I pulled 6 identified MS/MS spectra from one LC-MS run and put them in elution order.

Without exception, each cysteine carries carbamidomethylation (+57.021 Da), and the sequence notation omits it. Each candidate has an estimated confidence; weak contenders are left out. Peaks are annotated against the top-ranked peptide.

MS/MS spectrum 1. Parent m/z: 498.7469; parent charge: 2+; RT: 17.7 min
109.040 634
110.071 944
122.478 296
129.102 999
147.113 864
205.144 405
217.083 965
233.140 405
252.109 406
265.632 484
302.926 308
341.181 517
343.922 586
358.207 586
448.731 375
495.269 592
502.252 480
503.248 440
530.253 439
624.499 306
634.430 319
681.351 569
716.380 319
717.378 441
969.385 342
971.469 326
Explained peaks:
147.113	y1
358.207	y3
495.269	y4
681.351	y5
341.181	y5++
217.083	b2
129.102	y1-H2O
110.071	imm(H)
Peptide candidates: {"TDVWHNPK": "near certain"}
Calculated mass: 995.4825 Da | Error: -3.2 ppm | Explained intensity: 45% | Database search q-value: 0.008 | Precursor neutral mass: 995.479 Da

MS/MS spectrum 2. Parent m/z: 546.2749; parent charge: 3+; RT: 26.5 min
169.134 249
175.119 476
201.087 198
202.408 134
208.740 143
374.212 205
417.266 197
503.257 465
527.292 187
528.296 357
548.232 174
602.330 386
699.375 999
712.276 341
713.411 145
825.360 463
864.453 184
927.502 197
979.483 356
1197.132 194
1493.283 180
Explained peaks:
175.119	y1
374.212	y3
503.257	y4
602.330	y5
699.375	y6
927.502	y8
825.360	b7
201.087	internal-AE
Peptide candidates: {"ICAEHVDIPVEAQR": "near certain"}
Calculated mass: 1635.8039 Da | Error: -0.6 ppm | Explained intensity: 54% | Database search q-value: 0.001 | Precursor neutral mass: 1635.803 Da

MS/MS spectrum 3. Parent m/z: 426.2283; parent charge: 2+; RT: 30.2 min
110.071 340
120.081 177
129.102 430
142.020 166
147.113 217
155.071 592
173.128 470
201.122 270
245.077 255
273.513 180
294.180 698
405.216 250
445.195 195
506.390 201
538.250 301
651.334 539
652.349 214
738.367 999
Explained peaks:
147.113	y1
294.180	y2
538.250	y4
651.334	y5
738.367	y6
201.122	b2
129.102	y1-H2O
405.216	y3-H2O
173.128	a2
245.077	internal-DE
445.195	internal-SLDE
120.081	imm(F)
Peptide candidates: {"ISLDEFK": "near certain"}
Calculated mass: 850.4436 Da | Error: -1.9 ppm | Explained intensity: 74% | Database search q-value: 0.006 | Precursor neutral mass: 850.442 Da

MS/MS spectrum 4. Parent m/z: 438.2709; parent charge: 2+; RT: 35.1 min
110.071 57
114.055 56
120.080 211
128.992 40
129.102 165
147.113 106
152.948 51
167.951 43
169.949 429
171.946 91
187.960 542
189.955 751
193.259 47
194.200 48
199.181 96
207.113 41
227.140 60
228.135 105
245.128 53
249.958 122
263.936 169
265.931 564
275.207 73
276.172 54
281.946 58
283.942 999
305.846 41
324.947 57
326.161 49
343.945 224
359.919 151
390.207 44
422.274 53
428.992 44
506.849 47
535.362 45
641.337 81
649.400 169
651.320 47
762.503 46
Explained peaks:
147.113	y1
275.207	y2
422.274	y3
535.362	y4
649.400	y5
114.055	b1
227.140	b2
129.102	y1-H2O
120.080	imm(F)
Peptide candidates: {"[Acetyl]-ALNIFKK": "very likely"}
Calculated mass: 874.5276 Da | Error: -0.4 ppm | Explained intensity: 15% | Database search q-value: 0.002 | Precursor neutral mass: 874.527 Da

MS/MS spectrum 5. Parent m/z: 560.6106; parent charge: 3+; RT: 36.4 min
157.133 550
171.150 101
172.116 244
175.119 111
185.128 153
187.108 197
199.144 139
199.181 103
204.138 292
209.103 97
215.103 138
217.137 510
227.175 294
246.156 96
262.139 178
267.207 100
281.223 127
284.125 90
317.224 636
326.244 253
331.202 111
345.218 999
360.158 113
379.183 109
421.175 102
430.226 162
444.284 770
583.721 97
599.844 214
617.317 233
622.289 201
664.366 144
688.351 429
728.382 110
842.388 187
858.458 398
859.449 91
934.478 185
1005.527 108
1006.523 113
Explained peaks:
175.119	y1
617.317	y5
688.351	y6
858.458	y8
1005.527	y9
360.158	b3
217.137	a2
1006.523	y9 isotope
Peptide candidates: {"MLDVDTFGIAAAHYR": "very likely"}
Calculated mass: 1678.8137 Da | Error: -2.2 ppm | Explained intensity: 22% | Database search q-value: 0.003 | Precursor neutral mass: 1678.810 Da

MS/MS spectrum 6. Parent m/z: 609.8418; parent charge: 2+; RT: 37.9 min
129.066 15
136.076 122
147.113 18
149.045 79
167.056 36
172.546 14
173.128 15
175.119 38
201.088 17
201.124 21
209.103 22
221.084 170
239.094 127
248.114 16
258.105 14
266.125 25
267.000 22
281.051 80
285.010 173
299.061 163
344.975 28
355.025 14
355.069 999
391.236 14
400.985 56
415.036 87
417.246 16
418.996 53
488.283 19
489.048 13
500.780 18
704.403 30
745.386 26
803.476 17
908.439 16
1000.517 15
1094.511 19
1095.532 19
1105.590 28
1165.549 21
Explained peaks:
147.113	y1
391.236	y3
704.403	y6
803.476	y7
1105.590	y10
201.124	b2
500.780	y9-H2O++
173.128	a2
Peptide candidates: {"ISNTVAELLMK": "very likely"}
Calculated mass: 1217.6690 Da | Error: +0.1 ppm | Explained intensity: 6% | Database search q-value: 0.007 | Precursor neutral mass: 1217.669 Da

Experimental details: The study asks how the CCCH zinc finger protein MD3 controls male gametocyte development in Plasmodium falciparum. Proximity labelling (BioID) of MD3 in gametocytes, followed by mass spectrometry of the biotinylated proteins, was used to map its interaction network. BioID proximity labelling in gametocytes, streptavidin enrichment of biotinylated proteins, then LC-MS/MS proteomics. The sample: organism: Plasmodium falciparum. Proteolysis was carried out with trypsin. Fragmented by HCD.